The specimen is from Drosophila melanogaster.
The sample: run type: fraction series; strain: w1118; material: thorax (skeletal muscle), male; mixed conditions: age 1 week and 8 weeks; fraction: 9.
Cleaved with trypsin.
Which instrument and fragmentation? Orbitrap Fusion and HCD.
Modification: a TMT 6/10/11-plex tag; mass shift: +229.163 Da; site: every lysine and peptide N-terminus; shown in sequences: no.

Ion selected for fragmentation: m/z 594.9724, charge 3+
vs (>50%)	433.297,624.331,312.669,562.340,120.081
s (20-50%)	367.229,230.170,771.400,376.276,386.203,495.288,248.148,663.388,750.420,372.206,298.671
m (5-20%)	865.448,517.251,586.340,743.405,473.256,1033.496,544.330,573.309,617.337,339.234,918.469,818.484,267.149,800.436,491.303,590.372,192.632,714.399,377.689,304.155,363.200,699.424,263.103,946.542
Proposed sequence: HQEFFDSTEGK
Match probability: 0.99
Mods: only the fixed ones
Molecular formula: C74[13C]8H121N17[15N]2O25
Monoisotopic mass: 1781.8990 Da
Error: -2.0 ppm
Backbone bonds with an ion: 10 of 10
Order not fixed by the main ion series: none
Peak assignments:
imm(F): 120.081
cleaved tag: 230.170
b2^2: 248.148
internal FD: 263.103
b3-17^2: 304.155
b3^2: 312.669
a1: 339.234
b1: 367.229
y1: 376.276
b4-17^2: 377.689
b4^2: 386.203
y2: 433.297
b2: 495.288
b6^2: 517.251
y3-18: 544.330
y3: 562.340
b3: 624.331
y4: 663.388
a4: 743.405
y5: 750.420
b4: 771.400
y6: 865.448
b5: 918.469
b6: 1033.496